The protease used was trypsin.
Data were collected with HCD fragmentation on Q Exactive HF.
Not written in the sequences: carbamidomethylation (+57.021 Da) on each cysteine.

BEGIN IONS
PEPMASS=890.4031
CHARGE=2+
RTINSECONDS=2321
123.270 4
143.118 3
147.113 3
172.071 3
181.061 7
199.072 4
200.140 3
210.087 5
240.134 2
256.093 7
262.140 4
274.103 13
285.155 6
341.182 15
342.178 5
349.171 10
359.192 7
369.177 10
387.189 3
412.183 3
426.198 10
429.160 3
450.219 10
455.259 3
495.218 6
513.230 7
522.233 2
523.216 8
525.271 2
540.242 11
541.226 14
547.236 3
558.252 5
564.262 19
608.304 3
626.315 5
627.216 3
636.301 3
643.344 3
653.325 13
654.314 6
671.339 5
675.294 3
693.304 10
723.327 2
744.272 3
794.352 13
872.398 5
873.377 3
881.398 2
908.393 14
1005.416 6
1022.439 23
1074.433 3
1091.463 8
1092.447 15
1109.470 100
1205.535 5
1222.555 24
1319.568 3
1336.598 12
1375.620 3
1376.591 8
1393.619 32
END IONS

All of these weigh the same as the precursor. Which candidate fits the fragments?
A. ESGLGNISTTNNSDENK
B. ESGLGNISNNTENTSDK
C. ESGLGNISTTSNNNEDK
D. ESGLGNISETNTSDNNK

Answer: B
Totals of matched b and y ions: 10 for A, 17 for B, 11 for C and 10 for D.

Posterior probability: 99%
Labelled peaks:
y1	147.113
internal-GN	172.071
b2-H2O	199.072
b3-H2O	256.093
y2	262.140
b3	274.103
internal-LGN	285.155
internal-GLGN	342.178
y3	349.171
a4	359.192
b4-H2O	369.177
b4	387.189
b5-H2O	426.198
y4	450.219
b6-H2O	540.242
b6-NH3	541.226
y5-NH3	547.236
b6	558.252
y5	564.262
a7	643.344
b7-H2O	653.325
b7-NH3	654.314
b7	671.339
y6-H2O	675.294
y6	693.304
y7	794.352
precursor-H2O++	881.398
y8	908.393
y9-NH3	1005.416
y9	1022.439
y10-H2O	1091.463
y10-NH3	1092.447
y10	1109.470
y11-NH3	1205.535
y11	1222.555
y12-NH3	1319.568
y12	1336.598
y13-H2O	1375.620
y13-NH3	1376.591
y13	1393.619